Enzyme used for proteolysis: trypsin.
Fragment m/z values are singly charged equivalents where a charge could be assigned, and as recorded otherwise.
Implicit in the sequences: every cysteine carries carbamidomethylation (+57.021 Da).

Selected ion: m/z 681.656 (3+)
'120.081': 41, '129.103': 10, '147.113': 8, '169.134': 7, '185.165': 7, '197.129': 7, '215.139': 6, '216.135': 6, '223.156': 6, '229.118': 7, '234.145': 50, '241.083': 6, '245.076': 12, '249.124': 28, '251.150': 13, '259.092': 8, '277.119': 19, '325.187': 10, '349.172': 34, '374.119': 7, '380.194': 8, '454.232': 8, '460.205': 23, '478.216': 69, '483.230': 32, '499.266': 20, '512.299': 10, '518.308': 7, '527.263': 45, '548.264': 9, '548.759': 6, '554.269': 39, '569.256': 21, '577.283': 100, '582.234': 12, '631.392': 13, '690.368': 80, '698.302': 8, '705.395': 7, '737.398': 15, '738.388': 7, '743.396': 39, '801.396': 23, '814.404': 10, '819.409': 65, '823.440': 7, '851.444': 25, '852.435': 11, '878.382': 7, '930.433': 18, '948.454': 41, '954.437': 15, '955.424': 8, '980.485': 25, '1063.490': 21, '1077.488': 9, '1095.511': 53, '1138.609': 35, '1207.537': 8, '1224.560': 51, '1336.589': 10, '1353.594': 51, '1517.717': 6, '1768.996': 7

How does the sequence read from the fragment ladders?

The precursor's neutral mass is 2041.946 Da, given m/z 681.656 and charge 3+.

y series, C-terminal residue first, counted from water plus a proton (19.018):
y1 147.113: +128.095 = K
y2 234.145: +87.032 = S
y3 349.172: +115.027 = D
y4 478.216: +129.044 = E
y5 577.283: +99.067 = V
y6 690.368: +113.085 = L/I
y7 819.409: +129.041 = E
y8 948.454: +129.045 = E
y9 1063.490: +115.036 = D
Final y -> MH+: 979.46 = a gap that this step does not resolve

Stepping through the b ions from the N-terminus, beginning from a proton (1.007):
b2 277.119: +276.112 = possibly E + F (order not shown)
b4 527.263: +250.144 = possibly H + L/I (order not shown)
b6 737.398: +210.135 = possibly L/I + P (order not shown)
b7 851.444: +114.046 = N
b8 980.485: +129.041 = E
b9 1095.511: +115.026 = D
b10 1224.560: +129.049 = E
b11 1353.594: +129.034 = E

What the steps support is [276.112][250.144][210.135]NEDEELVEDSK; they leave the rest open. L stands for leucine or isoleucine, which have the same mass.

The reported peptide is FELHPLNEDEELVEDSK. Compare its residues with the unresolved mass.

FE accounts for the 276.112 gap (calc. 276.111).
LH accounts for the 250.144 gap (calc. 250.143).
PL accounts for the 210.135 gap (calc. 210.137).
Peptide mass: 2041.948 Da (calculated).

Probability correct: 99%
Annotated peaks: immonium F = 120.081, y1-H2O = 129.103, y1 = 147.113, y2-H2O = 216.135, int LH-CO = 223.156, int VE = 229.118, y2 = 234.145, int EE-H2O = 241.083, int ED = 245.076, a2 = 249.124, int LH = 251.150, int EE = 259.092, b2 = 277.119, int PLN = 325.187, y3 = 349.172, int EDE = 374.119, int ELH = 380.194, int PLNE = 454.232, y4-H2O = 460.205, y4 = 478.216, a4 = 499.266, b4 = 527.263, b9^2 = 548.264, int PLNED = 569.256, y5 = 577.283, y6 = 690.368, int PLNEDE = 698.302, b6 = 737.398, y7-H2O = 801.396, y7 = 819.409, b7 = 851.444, y8 = 948.454, b8 = 980.485, y9 = 1063.490, b9 = 1095.511, b10-NH3 = 1207.537, b10 = 1224.560, b11 = 1353.594